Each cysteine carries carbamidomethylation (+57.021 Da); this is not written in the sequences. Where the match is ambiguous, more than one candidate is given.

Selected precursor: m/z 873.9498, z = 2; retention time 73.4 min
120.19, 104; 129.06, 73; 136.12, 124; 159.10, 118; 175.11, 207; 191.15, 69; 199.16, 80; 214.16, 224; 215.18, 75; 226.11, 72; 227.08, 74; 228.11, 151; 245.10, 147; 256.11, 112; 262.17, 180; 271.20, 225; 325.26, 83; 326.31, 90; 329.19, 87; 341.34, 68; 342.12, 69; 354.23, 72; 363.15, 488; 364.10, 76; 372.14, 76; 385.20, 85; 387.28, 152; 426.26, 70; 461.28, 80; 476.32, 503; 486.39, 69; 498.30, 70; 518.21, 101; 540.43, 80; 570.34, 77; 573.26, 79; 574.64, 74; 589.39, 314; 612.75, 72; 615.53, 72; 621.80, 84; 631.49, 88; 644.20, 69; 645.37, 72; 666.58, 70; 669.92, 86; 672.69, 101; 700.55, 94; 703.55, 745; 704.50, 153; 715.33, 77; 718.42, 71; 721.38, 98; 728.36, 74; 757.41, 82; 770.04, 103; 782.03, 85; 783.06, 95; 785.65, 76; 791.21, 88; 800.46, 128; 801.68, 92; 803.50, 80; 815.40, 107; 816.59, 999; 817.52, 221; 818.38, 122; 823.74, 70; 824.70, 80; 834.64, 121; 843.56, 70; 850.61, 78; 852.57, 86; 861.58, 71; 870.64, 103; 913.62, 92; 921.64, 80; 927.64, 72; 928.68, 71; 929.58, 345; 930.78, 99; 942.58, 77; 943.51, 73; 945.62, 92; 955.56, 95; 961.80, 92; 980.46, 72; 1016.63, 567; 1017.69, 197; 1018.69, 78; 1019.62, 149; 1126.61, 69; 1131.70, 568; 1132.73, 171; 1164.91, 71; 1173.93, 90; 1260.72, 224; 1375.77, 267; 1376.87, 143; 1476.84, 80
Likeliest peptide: [Carbamyl]-GLGTDEDSILNLLTSR 0.85
Modified residues: carbamylation on the N-terminus
Elemental formula: C72H123N21O29
Theoretical neutral mass: 1745.8796 Da
Precursor error: +3.1 ppm
Explained intensity: 53%
From protein: Annexin A5 (Anxa5, P48036)
Residues: 28-43
Species: Mus musculus
Measured neutral mass: 1745.885 Da
Peak identities:
mz,ion
175.11,y1
214.16,b2
245.10,y2-NH3
262.17,y2
271.20,b3
354.23,b4-H2O
363.15,y3
364.10,y3 M+1
372.14,b4
476.32,y4
589.39,y5
703.55,y6
704.50,y6 M+1
816.59,y7
817.52,y7 M+1
818.38,b8
929.58,y8
1016.63,y9
1017.69,y9 M+1
1131.70,y10
1132.73,y10 M+1
1260.72,y11
1375.77,y12
1376.87,y12 M+1
1476.84,y13

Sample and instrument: Origin (species): Mus musculus. Digestion enzyme: trypsin. How were the spectra acquired? On Orbitrap Fusion ETD, using HCD. The fragment scans are low resolution (about ±0.5 m/z).